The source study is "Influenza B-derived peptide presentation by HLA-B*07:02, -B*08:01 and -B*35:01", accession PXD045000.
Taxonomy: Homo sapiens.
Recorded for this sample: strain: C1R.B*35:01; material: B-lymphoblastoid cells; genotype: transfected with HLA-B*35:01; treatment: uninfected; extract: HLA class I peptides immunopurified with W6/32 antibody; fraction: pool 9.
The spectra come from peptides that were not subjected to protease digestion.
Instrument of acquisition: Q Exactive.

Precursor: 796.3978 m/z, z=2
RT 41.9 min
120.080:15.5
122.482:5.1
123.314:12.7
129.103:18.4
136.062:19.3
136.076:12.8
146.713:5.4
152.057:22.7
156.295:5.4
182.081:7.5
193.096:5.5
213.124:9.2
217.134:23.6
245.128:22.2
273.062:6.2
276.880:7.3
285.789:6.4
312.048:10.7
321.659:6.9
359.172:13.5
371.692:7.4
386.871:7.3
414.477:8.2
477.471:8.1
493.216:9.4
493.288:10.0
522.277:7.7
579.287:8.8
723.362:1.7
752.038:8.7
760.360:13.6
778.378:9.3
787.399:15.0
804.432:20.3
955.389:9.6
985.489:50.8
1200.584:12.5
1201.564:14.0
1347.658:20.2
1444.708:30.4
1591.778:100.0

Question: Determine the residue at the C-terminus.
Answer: Y = tyrosine.

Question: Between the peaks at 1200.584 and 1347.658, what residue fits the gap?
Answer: The residue mass of phenylalanine (F) is 147.068, which matches the gap of 147.074.

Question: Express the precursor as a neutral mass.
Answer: 1590.781 Da, found by subtracting 1.00728 from the m/z and multiplying the difference by 2.

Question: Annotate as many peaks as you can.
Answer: y1 +Y = 182.081, y6 = 760.360, y8 +PK = 985.489, y10 +NT = 1200.584, y11 +F = 1347.658, y12 +P = 1444.708, b2 +FP = 245.128, a2 = 217.134, precursor = 1591.778, internal-PFN = 359.172, immonium F = 120.080, immonium Y = 136.076

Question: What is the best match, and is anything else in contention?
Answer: {"FPFNTPKTKEGYY": 0.99}